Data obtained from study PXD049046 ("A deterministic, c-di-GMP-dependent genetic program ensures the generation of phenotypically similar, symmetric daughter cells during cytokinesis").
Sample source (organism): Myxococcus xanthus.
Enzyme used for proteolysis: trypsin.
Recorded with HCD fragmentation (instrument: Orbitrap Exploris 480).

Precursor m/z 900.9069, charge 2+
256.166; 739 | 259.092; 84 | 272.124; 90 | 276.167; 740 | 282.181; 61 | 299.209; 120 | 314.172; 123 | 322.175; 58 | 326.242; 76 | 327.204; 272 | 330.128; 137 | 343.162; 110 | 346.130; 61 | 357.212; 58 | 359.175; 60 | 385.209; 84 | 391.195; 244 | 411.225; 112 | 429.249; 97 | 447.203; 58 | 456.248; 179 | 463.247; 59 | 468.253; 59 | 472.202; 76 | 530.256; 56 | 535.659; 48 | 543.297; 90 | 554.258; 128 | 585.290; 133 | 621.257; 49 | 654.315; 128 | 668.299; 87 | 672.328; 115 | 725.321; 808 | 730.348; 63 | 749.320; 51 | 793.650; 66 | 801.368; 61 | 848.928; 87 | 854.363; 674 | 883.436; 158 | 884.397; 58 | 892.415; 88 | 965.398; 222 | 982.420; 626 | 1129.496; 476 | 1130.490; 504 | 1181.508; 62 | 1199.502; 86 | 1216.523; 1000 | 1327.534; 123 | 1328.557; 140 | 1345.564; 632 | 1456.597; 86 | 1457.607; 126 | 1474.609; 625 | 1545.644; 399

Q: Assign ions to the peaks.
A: 276.17 = y2 +TR, 391.20 = y3 +D, 554.26 = y4 +Y, 668.30 = y5 +N, 725.32 = y6 +G, 854.36 = y7 +E, 982.42 = y8 +Q, 1129.50 = y9 +F, 1216.52 = y10 +S, 1345.56 = y11 +E, 1474.61 = y12 +E, 1545.64 = y13 +A, 256.17 = b3 +AAL, 327.20 = b4 +A, 456.25 = b5 +E, 585.29 = b6 +E, 672.33 = b7 +S, 965.40 = y8-NH3, 1199.50 = y10-NH3, 1456.60 = y12-H2O, 654.32 = b7-H2O, 801.37 = b8-H2O, 299.21 = a4, 259.09 = int(EE), 314.17 = int(LAE), 330.13 = int(AEE), 385.21 = int(ALAE), 1130.49 = y9 iso1, 1457.61 = y12-H2O iso1

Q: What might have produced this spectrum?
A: AALAEESFQEGNYDTR
Confidence in the match: 0.99

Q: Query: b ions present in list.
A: b3, b4, b5, b6 and b7.

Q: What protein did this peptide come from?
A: Biotin carboxylase (BHS09_28855, A0AAE6KUX6), residues 423 to 438; number of other genes with the same peptide: 1.

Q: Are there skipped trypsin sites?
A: Missed cleavages: none.